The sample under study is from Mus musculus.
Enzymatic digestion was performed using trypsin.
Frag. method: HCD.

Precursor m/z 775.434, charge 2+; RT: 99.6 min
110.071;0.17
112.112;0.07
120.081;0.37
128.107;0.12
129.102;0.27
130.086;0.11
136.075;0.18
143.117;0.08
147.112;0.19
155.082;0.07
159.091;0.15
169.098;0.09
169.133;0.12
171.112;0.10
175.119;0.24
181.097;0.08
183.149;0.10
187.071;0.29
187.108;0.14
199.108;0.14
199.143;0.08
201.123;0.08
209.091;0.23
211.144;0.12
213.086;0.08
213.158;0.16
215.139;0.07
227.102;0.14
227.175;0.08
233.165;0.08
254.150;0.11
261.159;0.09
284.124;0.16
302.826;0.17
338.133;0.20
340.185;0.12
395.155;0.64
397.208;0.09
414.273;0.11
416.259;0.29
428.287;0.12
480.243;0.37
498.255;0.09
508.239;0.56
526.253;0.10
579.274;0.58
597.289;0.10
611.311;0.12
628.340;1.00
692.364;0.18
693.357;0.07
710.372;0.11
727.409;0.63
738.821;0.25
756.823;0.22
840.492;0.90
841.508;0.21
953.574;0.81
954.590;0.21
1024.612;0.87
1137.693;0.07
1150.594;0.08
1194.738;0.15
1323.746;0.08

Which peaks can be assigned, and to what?
175.119 is y(1) +R | 416.259 is y(3) +IQ | 628.340 is y(5) +PD | 727.409 is y(6) +V | 840.492 is y(7) +L | 953.574 is y(8) +L | 1024.612 is y(9) +A | 1137.693 is y(10) +L | 1323.746 is y(12) +EG | 227.102 is b(2) +EP | 526.253 is b(5) +EGL | 597.289 is b(6) +A | 710.372 is b(7) +L | 611.311 is y(5)-NH3 | 209.091 is b(2)-H2O | 338.133 is b(3)-H2O | 395.155 is b(4)-H2O | 508.239 is b(5)-H2O | 579.274 is b(6)-H2O | 692.364 is b(7)-H2O | 199.108 is a(2) | 498.255 is a(5) | 143.117 is int GL-CO | 171.112 is int GL | 187.071 is int EG | 213.086 is int PD | 213.158 is int LV | 227.175 is int LL | 284.124 is int PEG | 397.208 is int PEGL

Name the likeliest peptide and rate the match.
  EPEGLALLVPDIQR: very strong, 99%